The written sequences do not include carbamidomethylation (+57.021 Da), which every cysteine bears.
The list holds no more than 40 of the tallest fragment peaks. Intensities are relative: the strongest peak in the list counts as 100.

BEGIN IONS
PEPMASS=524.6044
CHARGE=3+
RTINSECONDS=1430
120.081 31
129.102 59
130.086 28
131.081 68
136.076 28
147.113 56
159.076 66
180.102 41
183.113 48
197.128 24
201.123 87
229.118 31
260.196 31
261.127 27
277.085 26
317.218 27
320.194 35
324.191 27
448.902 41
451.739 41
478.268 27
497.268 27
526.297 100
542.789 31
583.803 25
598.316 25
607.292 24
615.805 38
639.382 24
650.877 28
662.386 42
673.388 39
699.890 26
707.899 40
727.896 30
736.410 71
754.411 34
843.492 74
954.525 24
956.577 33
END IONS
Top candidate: EVLM[+15.9949]ESIDIHELK
ID confidence: 0.99
PTMs: oxidation on M4
Calculated mass: 1570.7913 Da
Backbone bonds with an ion: 8 of 12
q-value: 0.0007
Residues whose order the peaks leave open: E1-V2, M4-E5, S6-I7, H10-E11
Peak identities: [(129.102, "y1-H2O+"), (130.086, "y1-NH3+"), (147.113, "y1+"), (201.123, "a2+"), (229.118, "b2+"), (260.196, "y2+"), (320.194, "y5++"), (324.191, "b3-H2O+"), (526.297, "y4+"), (583.803, "y10-CH4SO++"), (607.292, "y10-NH3++"), (615.805, "y10++"), (639.382, "y5+"), (754.411, "y6+"), (954.525, "y8+")]
Another precursor seems to contribute: TGNTDKLGLENIGIK/3 at m/z 524.96, with b2+ 159.076, y3+ 317.218, y6+ 673.388, y8+ 843.492, y9+ 956.577

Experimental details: The digestion used trypsin. Mass spectrometer used: Orbitrap Astral.